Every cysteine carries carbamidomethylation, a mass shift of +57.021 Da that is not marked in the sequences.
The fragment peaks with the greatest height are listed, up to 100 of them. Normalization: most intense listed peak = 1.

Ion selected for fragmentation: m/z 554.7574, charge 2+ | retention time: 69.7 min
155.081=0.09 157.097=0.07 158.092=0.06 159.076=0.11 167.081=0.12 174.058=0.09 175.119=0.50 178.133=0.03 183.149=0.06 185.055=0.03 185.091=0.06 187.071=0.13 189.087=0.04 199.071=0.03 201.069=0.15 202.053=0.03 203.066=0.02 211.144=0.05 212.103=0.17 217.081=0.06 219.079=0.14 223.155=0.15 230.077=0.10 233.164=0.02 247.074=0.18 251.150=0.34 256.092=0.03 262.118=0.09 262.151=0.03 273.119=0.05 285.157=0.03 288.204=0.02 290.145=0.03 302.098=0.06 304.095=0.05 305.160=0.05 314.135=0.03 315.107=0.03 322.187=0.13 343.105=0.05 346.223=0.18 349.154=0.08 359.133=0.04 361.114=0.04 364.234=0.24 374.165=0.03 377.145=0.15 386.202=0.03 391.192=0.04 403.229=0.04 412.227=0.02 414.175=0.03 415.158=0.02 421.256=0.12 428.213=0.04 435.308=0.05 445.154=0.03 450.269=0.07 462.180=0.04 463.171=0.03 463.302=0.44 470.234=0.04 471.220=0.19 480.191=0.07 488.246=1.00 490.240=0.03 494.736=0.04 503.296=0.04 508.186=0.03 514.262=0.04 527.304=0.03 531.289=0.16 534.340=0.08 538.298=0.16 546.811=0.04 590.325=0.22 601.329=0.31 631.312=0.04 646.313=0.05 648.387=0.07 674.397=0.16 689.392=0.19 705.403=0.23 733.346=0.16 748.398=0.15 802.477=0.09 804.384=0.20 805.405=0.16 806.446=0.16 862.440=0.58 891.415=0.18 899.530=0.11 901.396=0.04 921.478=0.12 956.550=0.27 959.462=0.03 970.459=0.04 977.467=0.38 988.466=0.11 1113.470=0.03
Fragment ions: 158.092 is y1-17; 175.119 is y1; 219.079 is a2; 230.077 is internal DGG; 247.074 is b2; 262.118 is internal GGF; 304.095 is b3; 314.135 is internal PSE; 343.105 is b4-18; 361.114 is b4; 374.165 is y3-17; 377.145 is internal DGGF; 391.192 is y3; 470.234 is y4-18; 471.220 is y4-17; 480.191 is a5; 488.246 is y4; 508.186 is b5; 601.329 is y5; 748.398 is y6; 862.440 is y8; 959.462 is y9-18; 977.467 is y9
Candidate: MDGGFIPSER
Estimated confidence: 99%
PTMs: none | Molecular formula: C47H73N13O16S | Error: -1.5 ppm | Bond coverage: 8 of 9 | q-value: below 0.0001 | From protein: Aspartate carbamoyltransferase catalytic subunit (pyrB, Q5LX75) | Protein's organism: Ruegeria pomeroyi | Measured neutral mass: 1107.500 Da
Probable second peptide in the scan: HLIVPNPSASDQLDR, charge 3, m/z 554.63; its peaks: 251.150 is b2; 290.145 is y2; 364.234 is b3; 403.229 is y3; 463.302 is b4; 531.289 is y4; 646.313 is y5; 674.397 is b6; 733.346 is y6; 804.384 is y7; 891.415 is y8; 988.466 is y9

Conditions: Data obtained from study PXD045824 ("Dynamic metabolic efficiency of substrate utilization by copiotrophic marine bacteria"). The study covers Alteromonas macleodii and Ruegeria pomeroyi DSS-3. Recorded for this sample: strain: DSS-3; material: cells; medium: acetate. Protease: trypsin. MS/MS acquired on Orbitrap Fusion.